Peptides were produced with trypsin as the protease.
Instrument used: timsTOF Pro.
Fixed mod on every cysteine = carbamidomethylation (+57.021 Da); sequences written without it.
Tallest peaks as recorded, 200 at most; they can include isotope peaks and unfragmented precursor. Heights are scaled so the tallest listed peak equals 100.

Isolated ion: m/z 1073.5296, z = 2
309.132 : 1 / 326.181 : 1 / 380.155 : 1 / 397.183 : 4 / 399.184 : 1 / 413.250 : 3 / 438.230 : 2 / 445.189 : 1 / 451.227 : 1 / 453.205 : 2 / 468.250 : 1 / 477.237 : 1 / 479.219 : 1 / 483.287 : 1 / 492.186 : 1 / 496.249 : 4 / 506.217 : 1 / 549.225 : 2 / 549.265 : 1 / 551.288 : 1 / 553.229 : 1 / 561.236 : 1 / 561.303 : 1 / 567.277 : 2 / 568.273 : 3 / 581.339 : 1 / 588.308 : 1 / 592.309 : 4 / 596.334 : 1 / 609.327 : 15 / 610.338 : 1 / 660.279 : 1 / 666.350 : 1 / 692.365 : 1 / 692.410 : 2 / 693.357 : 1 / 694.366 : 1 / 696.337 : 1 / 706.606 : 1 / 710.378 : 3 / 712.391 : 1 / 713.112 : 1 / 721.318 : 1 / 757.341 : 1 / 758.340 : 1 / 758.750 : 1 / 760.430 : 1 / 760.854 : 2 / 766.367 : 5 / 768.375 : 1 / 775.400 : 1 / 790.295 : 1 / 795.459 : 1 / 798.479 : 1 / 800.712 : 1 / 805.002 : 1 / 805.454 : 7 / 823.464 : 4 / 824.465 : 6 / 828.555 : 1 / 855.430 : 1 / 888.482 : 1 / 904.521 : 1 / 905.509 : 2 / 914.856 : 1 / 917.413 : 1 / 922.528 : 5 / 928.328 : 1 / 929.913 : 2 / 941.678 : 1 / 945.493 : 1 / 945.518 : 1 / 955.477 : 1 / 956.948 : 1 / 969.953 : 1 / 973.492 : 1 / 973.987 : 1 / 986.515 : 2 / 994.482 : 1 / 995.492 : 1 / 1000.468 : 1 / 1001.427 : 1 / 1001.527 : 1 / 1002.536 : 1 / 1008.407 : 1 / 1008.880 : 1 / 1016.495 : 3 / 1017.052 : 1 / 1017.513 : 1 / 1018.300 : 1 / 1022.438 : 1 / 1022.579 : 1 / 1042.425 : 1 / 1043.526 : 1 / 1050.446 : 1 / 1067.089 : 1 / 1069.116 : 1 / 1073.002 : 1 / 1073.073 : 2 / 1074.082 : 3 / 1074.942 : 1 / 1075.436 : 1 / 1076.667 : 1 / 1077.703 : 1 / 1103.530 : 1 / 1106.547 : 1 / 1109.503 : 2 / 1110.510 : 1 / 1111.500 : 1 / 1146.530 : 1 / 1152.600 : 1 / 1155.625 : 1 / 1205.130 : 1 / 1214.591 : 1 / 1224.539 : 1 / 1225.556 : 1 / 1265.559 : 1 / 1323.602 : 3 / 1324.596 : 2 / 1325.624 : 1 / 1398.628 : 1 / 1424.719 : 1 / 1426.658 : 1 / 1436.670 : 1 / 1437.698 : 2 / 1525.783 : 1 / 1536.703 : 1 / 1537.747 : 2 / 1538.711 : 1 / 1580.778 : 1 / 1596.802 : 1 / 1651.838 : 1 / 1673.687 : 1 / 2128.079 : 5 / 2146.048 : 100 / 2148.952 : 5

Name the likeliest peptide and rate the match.
NPNAVLTLVDDDLAQEYQK
ID confidence: very strong

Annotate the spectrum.
y_3+ 438.230 | y_4+ 567.277 | y_6+ 766.367 | y_8+ 994.482 | y_9+ 1109.503 | y_10+ 1224.539 | y_11+ 1323.602 | y_12+ 1436.670 | y_13+ 1537.747 | y_18++ 1016.495 | b_4+ 397.183 | b_5+ 496.249 | b_6+ 609.327 | b_7+ 710.378 | b_8+ 823.464 | b_9+ 922.528 | b_11+ 1152.600 | y_4-H2O+ 549.265 | y_13-NH3++ 760.854 | b_4-NH3+ 380.155 | b_5-NH3+ 479.219 | b_6-NH3+ 592.309 | b_7-H2O+ 692.365 | b_7-NH3+ 693.357 | b_8-H2O+ 805.454 | b_9-H2O+ 904.521 | b_9-NH3+ 905.509 | a_5+ 468.250 | a_6+ 581.339 | prec+ 2146.048 | internal QEYQ 549.225 | internal PNAVLT 596.334 | y_8+ iso1 995.492 | y_9+ iso1 1110.510 | y_11+ iso1 1324.596